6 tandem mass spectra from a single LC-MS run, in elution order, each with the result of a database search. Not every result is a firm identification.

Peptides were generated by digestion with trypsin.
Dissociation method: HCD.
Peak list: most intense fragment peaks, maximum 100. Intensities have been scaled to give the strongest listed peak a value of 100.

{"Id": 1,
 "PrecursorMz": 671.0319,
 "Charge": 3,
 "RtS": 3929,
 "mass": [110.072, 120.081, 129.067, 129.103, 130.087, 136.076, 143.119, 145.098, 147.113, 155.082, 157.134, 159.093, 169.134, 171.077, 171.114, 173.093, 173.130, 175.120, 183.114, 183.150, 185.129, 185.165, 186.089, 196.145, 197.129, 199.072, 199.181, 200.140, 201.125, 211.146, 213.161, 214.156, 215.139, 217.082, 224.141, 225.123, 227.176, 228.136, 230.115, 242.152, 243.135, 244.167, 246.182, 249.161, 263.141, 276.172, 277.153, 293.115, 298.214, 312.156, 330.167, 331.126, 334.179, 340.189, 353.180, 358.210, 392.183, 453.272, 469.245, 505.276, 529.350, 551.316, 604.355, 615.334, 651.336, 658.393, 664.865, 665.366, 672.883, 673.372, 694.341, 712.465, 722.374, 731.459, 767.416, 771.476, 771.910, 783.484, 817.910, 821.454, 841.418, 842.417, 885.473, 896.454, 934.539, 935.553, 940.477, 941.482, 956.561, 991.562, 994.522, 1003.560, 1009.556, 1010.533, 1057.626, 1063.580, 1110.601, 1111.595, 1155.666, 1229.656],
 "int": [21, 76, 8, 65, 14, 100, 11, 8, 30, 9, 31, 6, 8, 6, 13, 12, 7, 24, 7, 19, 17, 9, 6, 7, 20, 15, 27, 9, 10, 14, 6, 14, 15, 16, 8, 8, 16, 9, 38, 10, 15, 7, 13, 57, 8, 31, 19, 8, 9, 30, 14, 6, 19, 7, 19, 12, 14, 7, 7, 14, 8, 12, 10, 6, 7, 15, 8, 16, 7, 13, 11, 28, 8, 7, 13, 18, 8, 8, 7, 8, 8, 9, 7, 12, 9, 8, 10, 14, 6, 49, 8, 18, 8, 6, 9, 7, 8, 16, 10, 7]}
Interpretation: no reliable match
Neutral mass: 2010.074 Da

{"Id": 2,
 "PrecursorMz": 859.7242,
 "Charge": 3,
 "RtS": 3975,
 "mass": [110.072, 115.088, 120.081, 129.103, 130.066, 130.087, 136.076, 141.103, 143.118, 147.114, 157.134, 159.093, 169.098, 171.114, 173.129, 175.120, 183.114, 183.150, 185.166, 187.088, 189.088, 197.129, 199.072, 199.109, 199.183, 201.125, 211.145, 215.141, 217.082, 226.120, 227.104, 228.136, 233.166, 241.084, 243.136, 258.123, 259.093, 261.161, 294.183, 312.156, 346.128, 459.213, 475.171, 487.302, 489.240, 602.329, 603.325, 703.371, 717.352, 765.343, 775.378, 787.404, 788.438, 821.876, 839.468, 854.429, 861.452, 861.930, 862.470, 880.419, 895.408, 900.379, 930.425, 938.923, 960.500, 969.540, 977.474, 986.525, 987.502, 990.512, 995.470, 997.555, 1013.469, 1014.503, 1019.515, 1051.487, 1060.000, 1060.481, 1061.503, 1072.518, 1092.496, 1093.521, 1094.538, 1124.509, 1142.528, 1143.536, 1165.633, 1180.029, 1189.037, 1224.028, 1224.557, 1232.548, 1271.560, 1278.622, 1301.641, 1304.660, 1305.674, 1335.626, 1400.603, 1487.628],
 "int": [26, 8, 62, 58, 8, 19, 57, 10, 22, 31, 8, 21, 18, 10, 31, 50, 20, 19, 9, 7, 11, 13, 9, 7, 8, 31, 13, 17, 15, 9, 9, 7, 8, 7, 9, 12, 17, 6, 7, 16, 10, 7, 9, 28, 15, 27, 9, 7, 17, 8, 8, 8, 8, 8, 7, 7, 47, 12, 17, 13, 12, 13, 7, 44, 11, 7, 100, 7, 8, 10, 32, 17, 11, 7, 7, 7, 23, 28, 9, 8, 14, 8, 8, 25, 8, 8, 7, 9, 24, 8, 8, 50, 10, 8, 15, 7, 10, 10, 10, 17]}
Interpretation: ISEEEISFLTQGEDPYDDNVVR plus a sodium ion in place of a proton (+21.982 Da), site not determined
Match confidence: 90%
Neutral mass: 2576.151 Da
What each peak is: 120.081 [F immonium]; 136.076 [Y immonium]; 173.129 [a2]; 175.120 [y1]; 183.114 [b2-H2O]; 189.088 [int SE-CO]; 197.129 [int LT-H2O]; 199.072 [int SE-H2O]; 201.125 [b2]; 215.141 [int LT]; 217.082 [int SE]; 233.166 [int FL-CO]; 241.084 [int EE-H2O]; 243.136 [int EI]; 259.093 [int EE]; 261.161 [int FL]; 312.156 [b3-H2O]; 346.128 [int SEE]; 459.213 [b4]; 475.171 [int SEEE]; 487.302 [y4]; 489.240 [y8++]; 602.329 [y5]; 717.352 [y6]; 821.876 [y14++]; 880.419 [y7]; 895.408 [y15++]; 938.923 [y16++]; 977.474 [y8]; 995.470 [y17++]; 1051.487 [y18-NH3++]; 1060.000 [y18++]; 1092.496 [y9]; 1124.509 [y19++]; 1180.029 [y20-H2O++]; 1189.037 [y20++]; 1224.028 [y21-NH3++]; 1232.548 [y21++]

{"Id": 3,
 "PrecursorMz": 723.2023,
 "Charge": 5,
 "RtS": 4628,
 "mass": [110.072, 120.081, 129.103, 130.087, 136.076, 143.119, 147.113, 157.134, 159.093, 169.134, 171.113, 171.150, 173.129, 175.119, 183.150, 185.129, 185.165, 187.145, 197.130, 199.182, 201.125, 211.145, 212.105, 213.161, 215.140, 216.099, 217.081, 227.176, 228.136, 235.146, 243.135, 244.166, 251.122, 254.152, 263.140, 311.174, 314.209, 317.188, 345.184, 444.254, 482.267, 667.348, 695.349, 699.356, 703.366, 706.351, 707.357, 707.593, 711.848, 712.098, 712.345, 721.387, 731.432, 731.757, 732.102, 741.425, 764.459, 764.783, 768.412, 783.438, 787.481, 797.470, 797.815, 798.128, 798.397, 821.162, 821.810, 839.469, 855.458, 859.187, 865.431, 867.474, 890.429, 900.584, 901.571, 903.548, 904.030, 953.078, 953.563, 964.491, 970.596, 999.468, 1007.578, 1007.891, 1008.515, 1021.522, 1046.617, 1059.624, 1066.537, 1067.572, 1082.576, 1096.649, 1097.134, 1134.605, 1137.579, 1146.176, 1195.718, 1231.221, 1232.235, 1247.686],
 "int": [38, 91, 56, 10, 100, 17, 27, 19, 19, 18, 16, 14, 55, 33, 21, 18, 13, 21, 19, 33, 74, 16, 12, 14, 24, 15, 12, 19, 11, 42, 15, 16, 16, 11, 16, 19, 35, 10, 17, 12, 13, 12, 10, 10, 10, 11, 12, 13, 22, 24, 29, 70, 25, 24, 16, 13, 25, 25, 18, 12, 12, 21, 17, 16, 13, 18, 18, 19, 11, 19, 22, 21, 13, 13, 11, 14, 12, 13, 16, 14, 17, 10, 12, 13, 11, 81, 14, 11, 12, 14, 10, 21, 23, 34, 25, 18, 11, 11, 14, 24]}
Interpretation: VYNTLTDTELAVVTSVVKLESQHLAQIAKGVQR picked at isotope +1
Match confidence: 50%
Neutral mass: 3610.975 Da (M+1 peak)
What each peak is: 110.072 [H immonium]; 136.076 [Y immonium]; 175.119 [y1]; 235.146 [a2]; 263.140 [b2]; 731.432 [y20+++]; 764.459 [y21+++]; 797.470 [y22+++]; 821.162 [y23+++]; 839.469 [y15++]; 890.429 [b8-H2O]; 903.548 [y16++]; 953.078 [y17++]; 953.563 [y9-NH3]; 970.596 [y9]; 1007.578 [y28+++]; 1096.649 [y20++]; 1146.176 [y21++]; 1195.718 [y22++]; 1231.221 [y23++]

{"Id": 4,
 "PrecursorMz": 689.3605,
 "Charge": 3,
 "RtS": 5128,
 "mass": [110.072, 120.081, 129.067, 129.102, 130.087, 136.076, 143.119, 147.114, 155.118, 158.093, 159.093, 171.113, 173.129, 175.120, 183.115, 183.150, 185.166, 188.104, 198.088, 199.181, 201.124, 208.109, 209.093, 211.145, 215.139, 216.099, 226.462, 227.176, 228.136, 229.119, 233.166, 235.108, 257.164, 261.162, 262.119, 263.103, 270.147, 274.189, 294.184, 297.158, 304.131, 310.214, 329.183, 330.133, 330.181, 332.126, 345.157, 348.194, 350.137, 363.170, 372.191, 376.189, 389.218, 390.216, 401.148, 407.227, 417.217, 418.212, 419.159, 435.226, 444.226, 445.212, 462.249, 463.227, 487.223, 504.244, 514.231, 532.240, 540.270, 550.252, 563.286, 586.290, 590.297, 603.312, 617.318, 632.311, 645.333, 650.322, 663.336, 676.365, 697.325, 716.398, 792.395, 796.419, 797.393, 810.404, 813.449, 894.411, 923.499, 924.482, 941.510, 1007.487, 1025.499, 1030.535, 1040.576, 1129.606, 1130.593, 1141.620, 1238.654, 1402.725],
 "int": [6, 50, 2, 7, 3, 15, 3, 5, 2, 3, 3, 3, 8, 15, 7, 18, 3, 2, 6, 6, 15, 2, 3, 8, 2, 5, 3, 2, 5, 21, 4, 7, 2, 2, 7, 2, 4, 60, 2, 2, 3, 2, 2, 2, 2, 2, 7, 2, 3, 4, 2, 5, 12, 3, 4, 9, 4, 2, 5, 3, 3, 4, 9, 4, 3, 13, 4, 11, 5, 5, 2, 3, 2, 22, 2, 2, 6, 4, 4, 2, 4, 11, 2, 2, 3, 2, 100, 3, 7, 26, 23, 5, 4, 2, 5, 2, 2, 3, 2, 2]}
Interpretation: IDFSSIFNTVQPIVDDVR picked at isotope +1
Match confidence: 99%
PTMs: none; Elemental formula: C93H145N23O30; Bonds covered: 15 of 17; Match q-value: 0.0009; Neutral mass: 2065.060 Da (M+1 peak)
What each peak is: 120.081 [F immonium]; 158.093 [y1-NH3]; 175.120 [y1]; 183.150 [int PI-CO]; 188.104 [int NT-CO]; 198.088 [int NT-H2O]; 201.124 [a2]; 211.145 [int PI]; 216.099 [int NT]; 228.136 [int VQ]; 229.119 [b2]; 233.166 [int IF-CO]; 235.108 [int FS]; 257.164 [y2-NH3]; 261.162 [int IF]; 262.119 [int FN]; 263.103 [int DF]; 274.189 [y2]; 310.214 [int PIV]; 329.183 [int TVQ]; 330.133 [int VDD]; 332.126 [int DFS-H2O]; 345.157 [int FNT-H2O]; 348.194 [a3]; 350.137 [int DFS]; 363.170 [int FNT]; 372.191 [y3-NH3]; 376.189 [b3]; 389.218 [y3]; 407.227 [y7++]; 435.226 [int FSSI]; 445.212 [b4-H2O]; 462.249 [y8-H2O++]; 487.223 [y4-NH3]; 504.244 [y4]; 532.240 [b5-H2O]; 540.270 [int PIVDD]; 550.252 [b5]; 586.290 [y5-NH3]; 603.312 [y5]; 645.333 [b6-H2O]; 663.336 [b6]; 716.398 [y6]; 792.395 [b7-H2O]; 796.419 [y7-NH3]; 810.404 [b7]; 813.449 [y7]; 923.499 [y8-H2O]; 924.482 [y8-NH3]; 941.510 [y8]; 1007.487 [b9-H2O]; 1025.499 [b9]; 1040.576 [y9]; 1141.620 [y10]; 1238.654 [y11-NH3]; 1402.725 [y12]

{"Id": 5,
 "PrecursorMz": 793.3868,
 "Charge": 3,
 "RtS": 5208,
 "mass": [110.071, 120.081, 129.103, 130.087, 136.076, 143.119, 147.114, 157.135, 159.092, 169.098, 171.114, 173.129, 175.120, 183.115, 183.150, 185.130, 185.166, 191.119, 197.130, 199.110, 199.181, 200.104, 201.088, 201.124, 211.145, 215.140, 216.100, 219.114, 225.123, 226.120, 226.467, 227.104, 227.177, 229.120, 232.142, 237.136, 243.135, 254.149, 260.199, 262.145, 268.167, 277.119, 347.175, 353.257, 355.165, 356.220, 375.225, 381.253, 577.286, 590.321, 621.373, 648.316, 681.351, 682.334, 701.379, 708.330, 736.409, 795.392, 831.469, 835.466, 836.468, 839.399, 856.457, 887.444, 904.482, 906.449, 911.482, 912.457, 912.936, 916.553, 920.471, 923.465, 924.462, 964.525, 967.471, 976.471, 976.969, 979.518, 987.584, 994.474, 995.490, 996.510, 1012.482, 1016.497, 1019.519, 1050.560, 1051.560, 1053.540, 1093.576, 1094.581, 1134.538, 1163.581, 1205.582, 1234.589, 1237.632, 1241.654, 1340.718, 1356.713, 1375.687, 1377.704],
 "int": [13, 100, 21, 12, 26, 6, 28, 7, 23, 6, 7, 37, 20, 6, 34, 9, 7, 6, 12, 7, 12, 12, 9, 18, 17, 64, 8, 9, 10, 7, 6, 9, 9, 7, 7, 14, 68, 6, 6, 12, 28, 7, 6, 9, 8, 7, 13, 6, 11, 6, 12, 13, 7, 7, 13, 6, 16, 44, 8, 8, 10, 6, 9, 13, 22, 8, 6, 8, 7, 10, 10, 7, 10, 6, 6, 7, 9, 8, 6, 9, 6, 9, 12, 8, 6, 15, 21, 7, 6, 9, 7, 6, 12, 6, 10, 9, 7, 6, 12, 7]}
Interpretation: LELAQFAELEAFAQFASDLDK plus a sodium ion in place of a proton (+21.982 Da), site not determined
Match confidence: 90%
Neutral mass: 2377.139 Da
What each peak is: 120.081 [F immonium]; 129.103 [y1-H2O]; 130.087 [y1-NH3]; 147.114 [y1]; 215.140 [a2]; 225.123 [b2-H2O]; 243.135 [b2]; 262.145 [y2]; 347.175 [int AQF]; 356.220 [b3]; 375.225 [y3]; 577.286 [y5]; 648.316 [y6]; 795.392 [y7]; 923.465 [y8]; 967.471 [y17-H2O++]; 976.471 [y17++]; 976.969 [y17++ isotope]; 994.474 [y9]; 1237.632 [b11]

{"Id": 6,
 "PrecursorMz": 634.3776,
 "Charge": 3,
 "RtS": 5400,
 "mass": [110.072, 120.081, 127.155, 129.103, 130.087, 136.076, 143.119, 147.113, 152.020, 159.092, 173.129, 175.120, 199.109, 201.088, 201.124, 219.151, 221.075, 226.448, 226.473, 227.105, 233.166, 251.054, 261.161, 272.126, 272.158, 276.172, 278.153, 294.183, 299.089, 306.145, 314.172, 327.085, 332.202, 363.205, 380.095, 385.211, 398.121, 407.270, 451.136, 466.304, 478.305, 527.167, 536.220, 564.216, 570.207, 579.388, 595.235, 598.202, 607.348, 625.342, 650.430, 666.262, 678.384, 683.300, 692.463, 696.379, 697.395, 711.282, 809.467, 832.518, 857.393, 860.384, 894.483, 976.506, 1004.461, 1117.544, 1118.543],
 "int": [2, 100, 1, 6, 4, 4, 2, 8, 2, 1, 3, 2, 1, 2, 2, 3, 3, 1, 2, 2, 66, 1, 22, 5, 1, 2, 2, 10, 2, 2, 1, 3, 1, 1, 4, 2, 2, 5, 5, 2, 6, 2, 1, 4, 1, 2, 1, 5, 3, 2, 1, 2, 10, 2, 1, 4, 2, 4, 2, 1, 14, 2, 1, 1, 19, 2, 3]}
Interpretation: IPLIAALASELLAAYLMK
Match confidence: 90%
PTMs: none; Elemental formula: C90H153N19O23S; Precursor mass error: +0.1 ppm; Bonds covered: 8 of 17; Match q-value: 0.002; Neutral mass: 1900.111 Da
What each peak is: 129.103 [y1-H2O]; 130.087 [y1-NH3]; 136.076 [Y immonium]; 147.113 [y1]; 278.153 [y2]; 579.388 [b6]; 625.342 [y5]; 692.463 [b7]; 696.379 [y6]; 697.395 [y13++]; 809.467 [y7]; 832.518 [b9-H2O]